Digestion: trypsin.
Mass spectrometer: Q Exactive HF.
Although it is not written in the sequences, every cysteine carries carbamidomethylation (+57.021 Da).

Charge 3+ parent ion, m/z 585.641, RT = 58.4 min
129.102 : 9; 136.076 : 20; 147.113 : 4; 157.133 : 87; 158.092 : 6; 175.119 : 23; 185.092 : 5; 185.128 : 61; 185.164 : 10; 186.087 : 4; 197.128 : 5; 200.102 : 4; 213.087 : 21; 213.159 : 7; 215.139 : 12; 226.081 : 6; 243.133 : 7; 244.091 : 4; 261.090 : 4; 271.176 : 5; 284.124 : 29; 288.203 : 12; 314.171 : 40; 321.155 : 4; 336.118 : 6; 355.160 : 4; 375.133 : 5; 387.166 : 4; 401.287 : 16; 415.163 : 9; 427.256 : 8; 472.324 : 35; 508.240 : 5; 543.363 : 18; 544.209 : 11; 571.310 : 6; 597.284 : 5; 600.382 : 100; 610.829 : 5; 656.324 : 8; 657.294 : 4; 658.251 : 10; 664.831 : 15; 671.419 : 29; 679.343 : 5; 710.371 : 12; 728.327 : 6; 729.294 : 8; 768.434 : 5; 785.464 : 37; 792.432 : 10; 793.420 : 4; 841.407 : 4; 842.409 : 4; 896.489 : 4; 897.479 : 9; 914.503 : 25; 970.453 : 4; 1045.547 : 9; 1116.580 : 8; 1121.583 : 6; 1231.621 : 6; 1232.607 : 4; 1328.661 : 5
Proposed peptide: AIELPN[+0.9840]AMENAGAALIR
Est. probability: 98%
Elemental formula: C75H127N21O25S; Calculated mass: 1753.9033 Da; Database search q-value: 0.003
Identified fragments: 157.133 a2, 158.092 y1-NH3, 175.119 y1, 185.092 PN[+0.9840]-CO internal, 185.128 b2, 186.087 NA internal, 200.102 AGA internal, 213.087 PN[+0.9840] internal, 215.139 IE-CO internal, 226.081 EN-H2O internal, 243.133 IE internal, 244.091 EN internal, 261.090 ME internal, 271.176 y2-NH3, 284.124 PN[+0.9840]A internal, 288.203 y2, 314.171 b3, 375.133 MEN internal, 401.287 y3, 415.163 PN[+0.9840]AM internal, 427.256 b4, 472.324 y4, 543.363 y5, 544.209 PN[+0.9840]AME internal, 600.382 y6, 656.324 y13-NH3^2, 658.251 PN[+0.9840]AMEN internal, 664.831 y13^2, 671.419 y7, 710.371 b7, 768.434 y8-NH3, 785.464 y8, 841.407 b8, 842.409 b8 M+1, 896.489 y9-H2O, 897.479 y9-NH3, 914.503 y9, 970.453 b9, 1045.547 y10, 1116.580 y11, 1328.661 y13